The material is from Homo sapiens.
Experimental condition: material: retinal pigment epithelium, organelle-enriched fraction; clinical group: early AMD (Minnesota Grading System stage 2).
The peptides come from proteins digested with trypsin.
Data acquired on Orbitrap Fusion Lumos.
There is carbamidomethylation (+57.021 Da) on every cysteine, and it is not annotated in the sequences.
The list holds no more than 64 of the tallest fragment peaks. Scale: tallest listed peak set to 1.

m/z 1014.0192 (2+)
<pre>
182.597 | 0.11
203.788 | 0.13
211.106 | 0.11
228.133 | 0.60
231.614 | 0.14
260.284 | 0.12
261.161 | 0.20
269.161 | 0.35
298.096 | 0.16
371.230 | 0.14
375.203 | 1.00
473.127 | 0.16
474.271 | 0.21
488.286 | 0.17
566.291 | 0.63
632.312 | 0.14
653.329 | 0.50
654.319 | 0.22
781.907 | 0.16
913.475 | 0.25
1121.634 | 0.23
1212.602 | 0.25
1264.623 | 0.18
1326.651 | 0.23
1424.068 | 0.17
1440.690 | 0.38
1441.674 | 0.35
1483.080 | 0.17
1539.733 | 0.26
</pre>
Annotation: 269.161 (y2), 566.291 (y5), 653.329 (y6), 913.475 (y8), 1212.602 (y12), 1326.651 (y13), 1440.690 (y14), 1539.733 (y15), 228.133 (b2), 375.203 (b3), 488.286 (b4), 211.106 (b2-17), 261.161 (int(FL)), 474.271 (int(NFLV))
Top hit: INFLVNNGGGQFLSPAEHI
Match probability: 0.99
Other candidates: n/a
Molecular formula: C92H139N25O27
Calculated mass: 2026.0272 Da
Backbone bonds with an ion: 10 of 18
Protein: Peroxisomal trans-2-enoyl-CoA reductase (PECR, Q9BY49)
Observed mass: 2026.024 Da
Peptide ends: one end was not made by the enzyme
Stretches of unproven order: I1-N2, G8-Q11, F12-L13, P15-E17, H18-I19